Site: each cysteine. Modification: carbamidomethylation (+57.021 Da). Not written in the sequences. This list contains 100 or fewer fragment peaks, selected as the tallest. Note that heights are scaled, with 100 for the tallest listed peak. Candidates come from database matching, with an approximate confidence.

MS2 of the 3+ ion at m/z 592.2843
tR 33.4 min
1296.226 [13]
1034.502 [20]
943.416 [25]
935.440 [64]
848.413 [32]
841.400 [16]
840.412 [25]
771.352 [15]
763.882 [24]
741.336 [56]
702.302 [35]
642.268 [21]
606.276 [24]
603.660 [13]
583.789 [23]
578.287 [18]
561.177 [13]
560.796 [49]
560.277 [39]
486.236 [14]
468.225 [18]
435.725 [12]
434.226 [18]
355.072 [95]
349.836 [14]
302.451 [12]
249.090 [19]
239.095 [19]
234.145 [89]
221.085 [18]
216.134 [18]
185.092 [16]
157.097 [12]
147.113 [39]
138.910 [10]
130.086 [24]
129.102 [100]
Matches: {"TM[Oxidation]GHAGAVVSGGKGDAESK": "99%"}
Modifications: oxidation on M2; Formula: C71H119N23O28S; Calculated mass: 1773.8316 Da; Backbone bonds with an ion: 9 of 18; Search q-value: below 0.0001; Observed mass: 1773.831 Da
Matched peaks: y1-H2O 129.10; y2 234.15; y10 935.44; b8 741.34; y1 147.11; y9 848.41; b9 840.41; y6 606.28; y1-NH3 130.09; y17++ 763.88; b7 642.27; y11 1034.50; b2 249.09; y4 434.23; y10++ 468.23; y2-H2O 216.13; b2-CH4SO 185.09; b17++ 771.35

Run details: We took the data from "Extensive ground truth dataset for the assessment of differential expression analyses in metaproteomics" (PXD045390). The peptides come from proteins digested with trypsin. Peptides were fragmented with HCD and the spectra were recorded on Orbitrap Exploris 480.